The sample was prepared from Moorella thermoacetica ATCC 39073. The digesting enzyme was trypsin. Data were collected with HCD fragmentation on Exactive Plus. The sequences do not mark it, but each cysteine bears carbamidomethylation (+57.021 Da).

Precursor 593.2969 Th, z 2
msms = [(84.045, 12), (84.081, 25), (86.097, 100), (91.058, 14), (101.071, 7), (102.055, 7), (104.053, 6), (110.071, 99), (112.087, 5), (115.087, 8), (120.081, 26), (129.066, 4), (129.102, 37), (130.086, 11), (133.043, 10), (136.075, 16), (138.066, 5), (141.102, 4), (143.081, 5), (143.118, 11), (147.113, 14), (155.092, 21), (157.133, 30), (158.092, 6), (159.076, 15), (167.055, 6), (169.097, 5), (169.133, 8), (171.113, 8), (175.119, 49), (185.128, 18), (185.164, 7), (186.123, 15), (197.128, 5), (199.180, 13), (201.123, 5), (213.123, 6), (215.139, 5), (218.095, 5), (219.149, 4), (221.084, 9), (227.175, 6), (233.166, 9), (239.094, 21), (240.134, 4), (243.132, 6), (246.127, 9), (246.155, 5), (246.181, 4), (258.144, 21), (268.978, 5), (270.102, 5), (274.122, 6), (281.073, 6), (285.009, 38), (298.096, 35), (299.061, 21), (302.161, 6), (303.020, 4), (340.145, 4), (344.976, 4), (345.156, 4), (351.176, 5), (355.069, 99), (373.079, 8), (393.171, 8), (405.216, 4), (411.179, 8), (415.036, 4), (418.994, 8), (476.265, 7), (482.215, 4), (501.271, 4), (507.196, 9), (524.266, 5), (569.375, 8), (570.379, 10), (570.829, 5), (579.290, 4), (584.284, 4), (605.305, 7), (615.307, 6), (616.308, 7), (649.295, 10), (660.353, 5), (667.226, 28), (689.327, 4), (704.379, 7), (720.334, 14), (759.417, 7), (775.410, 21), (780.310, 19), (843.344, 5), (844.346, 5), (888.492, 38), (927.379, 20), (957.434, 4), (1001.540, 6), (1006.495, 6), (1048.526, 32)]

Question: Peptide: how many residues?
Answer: Its length is 10 residues.

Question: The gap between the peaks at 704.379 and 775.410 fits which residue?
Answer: Peak-to-peak difference 71.031; matches alanine (A), residue mass 71.037.

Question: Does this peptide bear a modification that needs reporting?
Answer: No, none.

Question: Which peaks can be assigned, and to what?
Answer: {"86.097": "immonium L/I", "110.071": "immonium H", "175.119": "y1", "888.492": "y8", "298.096": "b2", "1048.526": "y9", "775.410": "y7", "84.045": "immonium E-H2O", "133.043": "immonium C(cam)", "411.179": "b3", "393.171": "b3-H2O", "102.055": "immonium E", "476.265": "y4", "605.305": "y5", "704.379": "y6", "104.053": "immonium M", "158.092": "y1-NH3", "112.087": "immonium R-NH3", "270.102": "a2", "584.284": "p-H2O 2+", "482.215": "b4", "345.156": "int CLA"}

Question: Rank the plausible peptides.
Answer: HCLAVEAVMR (confidence 99%)
Probable co-eluting peptide: TGVFICGCDR [z=2] - b2 159.076, b3 258.144, y4 507.196, y5 667.226, y6 780.310, y7 927.379